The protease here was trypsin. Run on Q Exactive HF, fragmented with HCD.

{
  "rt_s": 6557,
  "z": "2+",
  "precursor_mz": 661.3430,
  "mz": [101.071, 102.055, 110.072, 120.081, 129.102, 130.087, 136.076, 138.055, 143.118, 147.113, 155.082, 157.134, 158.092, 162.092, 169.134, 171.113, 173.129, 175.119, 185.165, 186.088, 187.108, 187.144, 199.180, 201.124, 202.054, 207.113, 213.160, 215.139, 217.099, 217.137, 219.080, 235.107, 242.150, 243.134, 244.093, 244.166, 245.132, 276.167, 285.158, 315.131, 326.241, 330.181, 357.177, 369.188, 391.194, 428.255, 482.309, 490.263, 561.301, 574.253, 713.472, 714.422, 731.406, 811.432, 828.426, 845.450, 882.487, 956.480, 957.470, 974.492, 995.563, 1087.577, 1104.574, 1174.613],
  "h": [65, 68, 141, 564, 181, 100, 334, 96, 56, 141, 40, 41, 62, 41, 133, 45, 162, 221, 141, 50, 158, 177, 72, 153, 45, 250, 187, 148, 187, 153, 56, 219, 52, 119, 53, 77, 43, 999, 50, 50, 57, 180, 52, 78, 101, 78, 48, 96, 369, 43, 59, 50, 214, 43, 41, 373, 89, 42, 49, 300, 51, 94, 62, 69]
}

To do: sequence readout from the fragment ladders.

The precursor m/z of 661.3430 at charge 2+ translates to a neutral mass of 1320.671 Da.

y ions read from the C-terminal end; the starting point is water plus a proton (19.018):
y1 175.119: +156.101 = R
y2 276.167: +101.048 = T
y3 391.194: +115.027 = D
y4 490.263: +99.069 = V
y5 561.301: +71.038 = A
y7 731.406: +170.105 = a gap, perhaps A + V, or G + L/I
y8 845.450: +114.044 = N
y9 974.492: +129.042 = E
y10 1087.577: +113.085 = L/I
y11 1174.613: +87.036 = S
Last y -> MH+ (whole peptide): 147.07 = F

Result: FSLEN<gap 170.105>AVDTR, incomplete where a mass is shown. Mass does not tell L from I, so L stands for either.

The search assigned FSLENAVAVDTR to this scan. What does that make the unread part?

170.105: AV, 170.106 by calculation
Its calculated mass is 1320.667 Da, and the precursor gives 1320.671.

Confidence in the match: very strong
Annotated peaks: imm. E at 102.055 | imm. F at 120.081 | internal AV-CO at 143.118 | y1-NH3 at 158.092 | internal AV at 171.113 | internal SL-CO at 173.129 | y1 at 175.119 | internal NA at 186.088 | internal SL at 201.124 | a2 at 207.113 | internal LE-CO at 215.139 | b2-H2O at 217.099 | b2 at 235.107 | internal AVA at 242.150 | internal LE at 243.134 | internal EN at 244.093 | y2 at 276.167 | internal NAV at 285.158 | internal ENA at 315.131 | b3-H2O at 330.181 | internal LEN at 357.177 | y3 at 391.194 | y4 at 490.263 | y5 at 561.301 | b5-NH3 at 574.253 | y7 at 731.406 | y8-NH3 at 828.426 | y8 at 845.450 | y9-H2O at 956.480 | y9-NH3 at 957.470 | y9 at 974.492 | y10 at 1087.577 | y11 at 1174.613